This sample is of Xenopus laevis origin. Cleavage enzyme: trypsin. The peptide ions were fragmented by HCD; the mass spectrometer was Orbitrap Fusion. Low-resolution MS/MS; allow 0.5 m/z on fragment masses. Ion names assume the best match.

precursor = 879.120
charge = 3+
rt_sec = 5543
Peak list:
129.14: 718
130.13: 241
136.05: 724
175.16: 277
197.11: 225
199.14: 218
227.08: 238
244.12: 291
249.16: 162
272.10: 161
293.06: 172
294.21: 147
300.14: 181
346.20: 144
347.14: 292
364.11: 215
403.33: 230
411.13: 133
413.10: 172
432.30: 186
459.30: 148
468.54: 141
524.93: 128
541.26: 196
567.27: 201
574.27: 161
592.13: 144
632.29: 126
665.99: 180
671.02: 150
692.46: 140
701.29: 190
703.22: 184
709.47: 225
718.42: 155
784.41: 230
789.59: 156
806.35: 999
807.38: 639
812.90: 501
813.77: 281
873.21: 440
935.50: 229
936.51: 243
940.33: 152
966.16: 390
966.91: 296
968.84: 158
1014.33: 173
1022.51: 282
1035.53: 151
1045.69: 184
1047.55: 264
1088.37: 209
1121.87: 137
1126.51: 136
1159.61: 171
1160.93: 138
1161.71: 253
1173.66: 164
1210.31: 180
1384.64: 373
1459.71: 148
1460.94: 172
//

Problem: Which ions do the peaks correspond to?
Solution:
mz,ion
175.16,y1 +R
272.10,y2 +P
709.47,y6
806.35,y7 +P
1160.93,y10 +LKI
1459.71,y13 +PSD
966.16,y17 2+
1022.51,y18 2+ +I
293.06,b2 +EY
364.11,b3 +A
592.13,b5 +LD
692.46,y6-NH3
346.20,b3-H2O
459.30,b4-H2O
574.27,b5-H2O
1173.66,b21-H2O 2+
1047.55,y9 or b9
136.05,imm Y
807.38,y7 M+1

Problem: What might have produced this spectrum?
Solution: EYALDIWGVEPSDLKIPPPNEPR
Probability correct: 99%

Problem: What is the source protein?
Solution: Alpha-1,4 glucan phosphorylase (pygl.L, A0A974C865), residues 820 to 842.

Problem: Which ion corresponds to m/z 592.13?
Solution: The ion at m/z 592.13 is b5, corresponding to the first 5 residues (EYALD), charge 1+.

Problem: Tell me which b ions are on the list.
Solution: b2, b3 and b5.